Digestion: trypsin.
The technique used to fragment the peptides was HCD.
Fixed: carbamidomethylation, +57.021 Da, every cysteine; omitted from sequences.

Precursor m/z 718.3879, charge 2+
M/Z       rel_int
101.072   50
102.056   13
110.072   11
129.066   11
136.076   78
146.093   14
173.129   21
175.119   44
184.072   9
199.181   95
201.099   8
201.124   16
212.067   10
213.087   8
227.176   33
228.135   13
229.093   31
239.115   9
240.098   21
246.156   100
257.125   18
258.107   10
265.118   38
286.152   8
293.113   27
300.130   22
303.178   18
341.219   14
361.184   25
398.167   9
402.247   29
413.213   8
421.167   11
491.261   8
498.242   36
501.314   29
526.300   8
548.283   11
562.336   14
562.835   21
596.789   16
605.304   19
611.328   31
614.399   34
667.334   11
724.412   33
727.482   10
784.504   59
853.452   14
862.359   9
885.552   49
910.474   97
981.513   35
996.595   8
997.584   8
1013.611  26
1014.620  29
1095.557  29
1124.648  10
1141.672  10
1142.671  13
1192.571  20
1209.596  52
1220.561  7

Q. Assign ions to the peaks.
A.
m/z 101.072: internal AG-CO
m/z 102.056: immonium E
m/z 110.072: immonium H
m/z 129.066: internal AG
m/z 175.119: y1
m/z 199.181: a2
m/z 201.099: internal NN-CO
m/z 227.176: b2
m/z 228.135: internal IN
m/z 229.093: internal NN
m/z 240.098: internal AGE-H2O
m/z 246.156: y2
m/z 258.107: internal AGE
m/z 300.130: internal NNA
m/z 341.219: b3
m/z 361.184: y3
m/z 413.213: internal INNA
m/z 491.261: y9^2
m/z 498.242: y4
m/z 526.300: b5
m/z 548.283: y10^2
m/z 596.789: y11-NH3^2
m/z 605.304: y11^2
m/z 611.328: y5
m/z 724.412: y6
m/z 853.452: y7
m/z 910.474: y8
m/z 981.513: y9
m/z 1095.557: y10
m/z 1192.571: y11-NH3
m/z 1209.596: y11

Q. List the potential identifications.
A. LINNAGELLHDAR [99%]